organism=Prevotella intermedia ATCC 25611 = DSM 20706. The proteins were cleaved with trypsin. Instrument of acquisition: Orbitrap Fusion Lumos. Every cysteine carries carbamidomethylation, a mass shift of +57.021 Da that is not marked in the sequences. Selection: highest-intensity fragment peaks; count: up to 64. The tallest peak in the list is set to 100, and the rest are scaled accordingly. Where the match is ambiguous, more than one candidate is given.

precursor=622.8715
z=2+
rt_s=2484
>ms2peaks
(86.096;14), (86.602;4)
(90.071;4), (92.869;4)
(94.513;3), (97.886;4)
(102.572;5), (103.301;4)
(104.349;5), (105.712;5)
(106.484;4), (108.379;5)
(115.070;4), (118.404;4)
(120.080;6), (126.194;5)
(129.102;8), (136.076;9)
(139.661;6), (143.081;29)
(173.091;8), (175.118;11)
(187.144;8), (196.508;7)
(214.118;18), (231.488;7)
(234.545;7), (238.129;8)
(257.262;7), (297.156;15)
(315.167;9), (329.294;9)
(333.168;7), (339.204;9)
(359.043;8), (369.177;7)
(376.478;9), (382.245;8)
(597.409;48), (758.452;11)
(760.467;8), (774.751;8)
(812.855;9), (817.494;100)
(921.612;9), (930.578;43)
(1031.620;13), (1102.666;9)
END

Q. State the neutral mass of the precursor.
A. It comes to 1243.728 Da, via (m/z − 1.00728) × 2.

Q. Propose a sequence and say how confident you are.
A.
1. AAATLGYPVIIR (99%)

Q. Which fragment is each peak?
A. [(86.096, "imm. L/I"), (136.076, "imm. Y"), (143.081, "b2+"), (173.091, "int AT"), (175.118, "y1+"), (214.118, "b3+"), (297.156, "b4-H2O+"), (315.167, "b4+"), (597.409, "y5+"), (760.467, "y6+"), (817.494, "y7+"), (930.578, "y8+"), (1031.620, "y9+"), (1102.666, "y10+")]

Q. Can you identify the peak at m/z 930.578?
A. Identity of m/z 930.578: y8+ - the last 8 residues (LGYPVIIR), charge 1+.

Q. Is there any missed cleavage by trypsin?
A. The peptide contains none.